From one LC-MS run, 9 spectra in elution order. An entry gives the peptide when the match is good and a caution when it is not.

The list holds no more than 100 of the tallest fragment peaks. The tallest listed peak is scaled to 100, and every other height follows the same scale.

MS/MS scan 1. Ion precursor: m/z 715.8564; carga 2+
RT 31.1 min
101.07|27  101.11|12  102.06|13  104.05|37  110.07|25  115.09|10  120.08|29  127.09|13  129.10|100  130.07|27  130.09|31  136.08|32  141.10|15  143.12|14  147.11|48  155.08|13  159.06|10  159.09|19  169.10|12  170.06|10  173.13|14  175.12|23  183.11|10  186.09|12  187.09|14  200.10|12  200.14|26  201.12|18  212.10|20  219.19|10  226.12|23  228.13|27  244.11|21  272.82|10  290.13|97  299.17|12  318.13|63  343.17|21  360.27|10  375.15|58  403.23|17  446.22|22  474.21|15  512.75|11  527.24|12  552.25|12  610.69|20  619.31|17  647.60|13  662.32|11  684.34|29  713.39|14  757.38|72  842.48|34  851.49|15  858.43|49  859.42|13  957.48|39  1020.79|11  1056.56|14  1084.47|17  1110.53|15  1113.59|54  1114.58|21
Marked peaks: imm Q 101.07, imm K 101.11, imm E 102.06, imm M 104.05, y1-H2O 129.10, y1-NH3 130.09, y1 147.11, imm W 159.09, a2 290.13, b2 318.13, int. WGV 343.17, b3 375.15, y4 403.23, a4 446.22, b4 474.21, y7 757.38, y8 858.43, y10 1056.56, y11 1113.59
Possible identities:
* MWGVVTPQEAANK, 90%

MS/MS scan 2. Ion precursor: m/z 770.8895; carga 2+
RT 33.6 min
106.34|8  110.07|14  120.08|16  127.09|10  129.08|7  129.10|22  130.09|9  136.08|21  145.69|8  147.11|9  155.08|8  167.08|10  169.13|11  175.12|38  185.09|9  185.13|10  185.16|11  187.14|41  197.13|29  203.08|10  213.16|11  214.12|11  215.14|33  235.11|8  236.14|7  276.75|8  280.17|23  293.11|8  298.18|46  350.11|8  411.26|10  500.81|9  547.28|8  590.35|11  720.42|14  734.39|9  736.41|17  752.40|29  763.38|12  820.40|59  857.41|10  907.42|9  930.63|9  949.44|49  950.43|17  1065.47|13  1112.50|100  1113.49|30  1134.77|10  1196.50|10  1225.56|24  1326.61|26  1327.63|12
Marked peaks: imm Y 136.08, y1 175.12, a2 187.14, b2-H2O 197.13, b2 215.14, int. YE 293.11, b3-H2O 298.18, b4-H2O 411.26, y6 763.38, y7 820.40, y8 949.44, y9 1112.50
Possible identities:
* ITTIYEGTNEIMR, 99%

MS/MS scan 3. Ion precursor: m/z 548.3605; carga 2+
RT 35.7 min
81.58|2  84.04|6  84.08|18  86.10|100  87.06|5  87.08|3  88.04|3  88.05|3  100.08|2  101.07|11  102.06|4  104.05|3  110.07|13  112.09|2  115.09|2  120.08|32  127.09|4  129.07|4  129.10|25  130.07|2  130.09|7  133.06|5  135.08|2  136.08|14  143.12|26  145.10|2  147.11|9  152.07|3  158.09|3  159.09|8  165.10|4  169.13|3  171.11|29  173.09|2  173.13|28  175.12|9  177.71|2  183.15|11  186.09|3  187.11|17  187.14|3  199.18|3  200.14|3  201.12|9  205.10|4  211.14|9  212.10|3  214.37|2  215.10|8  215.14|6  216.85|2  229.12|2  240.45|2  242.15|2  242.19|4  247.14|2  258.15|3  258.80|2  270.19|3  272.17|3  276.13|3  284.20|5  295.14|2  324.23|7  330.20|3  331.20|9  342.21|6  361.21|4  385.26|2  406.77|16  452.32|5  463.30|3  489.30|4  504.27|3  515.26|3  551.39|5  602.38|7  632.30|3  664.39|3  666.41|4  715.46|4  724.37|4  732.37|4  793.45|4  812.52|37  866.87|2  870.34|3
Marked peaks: imm K-NH3 84.08, imm L/I 86.10, imm D 88.04, y1-H2O 129.10, y1-NH3 130.09, a2 143.12, y1 147.11, b2 171.11, b3 284.20, int. ILP 324.23, y3 361.21, y7^2+ 406.77, int. PILK 452.32, y8^2+ 463.30, y4 489.30, int. PILKV 551.39, y5 602.38, y7 812.52
Possible identities:
* GILPILKVDK, 90%

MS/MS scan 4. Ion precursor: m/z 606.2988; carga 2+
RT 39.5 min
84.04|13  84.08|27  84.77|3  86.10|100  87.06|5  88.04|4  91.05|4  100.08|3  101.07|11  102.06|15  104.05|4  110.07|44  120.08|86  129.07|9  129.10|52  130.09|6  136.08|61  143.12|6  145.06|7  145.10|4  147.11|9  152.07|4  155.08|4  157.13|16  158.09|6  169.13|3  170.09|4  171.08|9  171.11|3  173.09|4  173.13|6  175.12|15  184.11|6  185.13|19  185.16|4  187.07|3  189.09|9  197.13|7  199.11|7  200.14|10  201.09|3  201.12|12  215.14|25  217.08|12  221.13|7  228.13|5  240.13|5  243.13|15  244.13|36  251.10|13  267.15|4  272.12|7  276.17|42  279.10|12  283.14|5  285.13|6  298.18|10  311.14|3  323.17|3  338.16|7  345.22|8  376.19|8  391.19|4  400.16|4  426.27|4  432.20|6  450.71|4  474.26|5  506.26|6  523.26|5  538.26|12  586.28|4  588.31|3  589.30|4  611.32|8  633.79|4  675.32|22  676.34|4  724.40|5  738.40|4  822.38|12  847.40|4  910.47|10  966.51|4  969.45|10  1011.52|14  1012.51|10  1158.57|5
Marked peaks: imm E-H2O 84.04, imm L/I 86.10, imm D 88.04, a1 102.06, imm H 110.07, imm F 120.08, y1-NH3 158.09, y1 175.12, int. DT-CO 189.09, a2 215.14, int. DT 217.08, b2 243.13, y2 276.17, int. FH 285.13, y5^2+ 338.16, y3 391.19, int. HFD 400.16, int. FFH 432.20, y4 538.26, y5 675.32, y6 822.38, y7 969.45
Possible identities:
* ELFFHFDTR, 90%

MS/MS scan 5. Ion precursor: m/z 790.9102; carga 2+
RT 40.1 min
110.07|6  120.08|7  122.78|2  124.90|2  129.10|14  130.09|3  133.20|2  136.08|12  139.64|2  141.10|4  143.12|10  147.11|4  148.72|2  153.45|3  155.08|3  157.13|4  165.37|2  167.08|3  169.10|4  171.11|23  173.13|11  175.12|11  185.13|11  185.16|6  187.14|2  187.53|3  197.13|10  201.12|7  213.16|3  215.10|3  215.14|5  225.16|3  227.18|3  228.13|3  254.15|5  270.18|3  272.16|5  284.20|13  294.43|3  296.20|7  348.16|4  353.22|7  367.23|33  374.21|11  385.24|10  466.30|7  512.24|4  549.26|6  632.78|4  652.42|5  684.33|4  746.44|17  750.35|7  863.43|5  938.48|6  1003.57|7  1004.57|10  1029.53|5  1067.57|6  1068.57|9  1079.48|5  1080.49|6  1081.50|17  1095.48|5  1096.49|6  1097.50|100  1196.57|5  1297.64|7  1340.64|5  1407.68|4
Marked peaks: no assignments
Possible identities: no confident match

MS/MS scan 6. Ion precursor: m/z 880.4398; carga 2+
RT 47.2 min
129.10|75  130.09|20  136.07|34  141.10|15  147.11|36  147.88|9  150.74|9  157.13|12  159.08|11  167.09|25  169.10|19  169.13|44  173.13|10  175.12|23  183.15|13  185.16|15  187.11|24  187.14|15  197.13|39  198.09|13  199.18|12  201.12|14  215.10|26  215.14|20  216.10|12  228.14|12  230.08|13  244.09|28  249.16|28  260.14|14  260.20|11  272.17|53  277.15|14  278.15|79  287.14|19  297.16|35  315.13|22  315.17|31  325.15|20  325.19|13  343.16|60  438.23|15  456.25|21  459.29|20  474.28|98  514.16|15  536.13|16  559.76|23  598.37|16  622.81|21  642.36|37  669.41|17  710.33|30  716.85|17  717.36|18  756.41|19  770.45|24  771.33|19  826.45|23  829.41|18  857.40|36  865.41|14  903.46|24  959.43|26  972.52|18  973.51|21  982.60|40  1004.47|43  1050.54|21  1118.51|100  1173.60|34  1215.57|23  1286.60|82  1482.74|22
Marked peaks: no assignments
Possible identities: no confident match

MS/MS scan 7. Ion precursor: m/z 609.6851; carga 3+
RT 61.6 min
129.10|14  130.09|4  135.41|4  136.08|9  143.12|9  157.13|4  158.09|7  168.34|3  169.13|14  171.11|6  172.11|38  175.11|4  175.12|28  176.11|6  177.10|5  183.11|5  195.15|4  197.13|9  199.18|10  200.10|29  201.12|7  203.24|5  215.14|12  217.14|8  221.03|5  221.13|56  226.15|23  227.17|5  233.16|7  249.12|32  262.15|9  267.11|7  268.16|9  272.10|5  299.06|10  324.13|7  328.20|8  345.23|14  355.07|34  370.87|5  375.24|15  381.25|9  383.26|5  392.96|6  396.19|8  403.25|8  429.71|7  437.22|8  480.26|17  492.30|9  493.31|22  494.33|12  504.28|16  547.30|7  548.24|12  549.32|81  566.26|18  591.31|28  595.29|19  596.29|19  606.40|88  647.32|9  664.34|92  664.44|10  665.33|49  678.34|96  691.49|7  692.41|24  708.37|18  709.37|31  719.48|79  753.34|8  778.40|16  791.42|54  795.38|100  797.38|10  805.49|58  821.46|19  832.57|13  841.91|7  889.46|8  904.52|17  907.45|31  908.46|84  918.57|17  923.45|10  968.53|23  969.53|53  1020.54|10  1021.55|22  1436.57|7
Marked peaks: no assignments
Possible identities: none found

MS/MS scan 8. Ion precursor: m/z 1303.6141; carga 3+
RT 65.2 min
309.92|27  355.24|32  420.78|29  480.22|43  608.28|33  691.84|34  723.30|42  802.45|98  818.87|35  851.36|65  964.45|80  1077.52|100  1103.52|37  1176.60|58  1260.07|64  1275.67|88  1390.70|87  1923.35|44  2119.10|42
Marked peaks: int. QLI 355.24, b5 480.22, b7 608.28, b8 723.30, b9 851.36, b10 964.45, b11 1077.52, b12 1176.60, y22^2+ 1260.07, b13 1275.67, b14 1390.70
Possible identities:
* AAAEHGADQLIVVDGPEYAHFTTDAYANAIC(+57.02)EM(+15.99)LTK, 90%

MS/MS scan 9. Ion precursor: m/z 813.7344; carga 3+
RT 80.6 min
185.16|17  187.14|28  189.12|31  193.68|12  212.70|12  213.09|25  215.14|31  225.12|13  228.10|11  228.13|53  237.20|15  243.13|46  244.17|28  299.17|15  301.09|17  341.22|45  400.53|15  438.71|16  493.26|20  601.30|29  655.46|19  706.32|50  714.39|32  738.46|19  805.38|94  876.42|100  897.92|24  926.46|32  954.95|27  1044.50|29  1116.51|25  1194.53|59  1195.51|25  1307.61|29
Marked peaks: y2 189.12, int. INL 341.22, b9^2+ 438.71, b7 706.32, b8 805.38, b9 876.42, b17^2+ 897.92, b12 1194.53, b13 1307.61
Possible identities:
* AGNKGYDVAC(+57.02)SAIEMINLIETIG, 90%

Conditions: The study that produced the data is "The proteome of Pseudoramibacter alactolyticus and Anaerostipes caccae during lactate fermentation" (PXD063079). Species listed for the study: Anaerostipes caccae and Pseudoramibacter alactolyticus. Mid-exponential cell pellets lysed by bead beating in deoxycholate/B-PER, TCA precipitation, reduction/alkylation, trypsin digestion, C18 tip cleanup; label-free nanoLC-MS/MS on Q Exactive, C18, positive mode, Top10 DDA. Sample conditions: material: cells; time: mid-exponential phase. Enzymatic digestion was performed using trypsin. The spectra come from Q Exactive, and fragmentation was by HCD.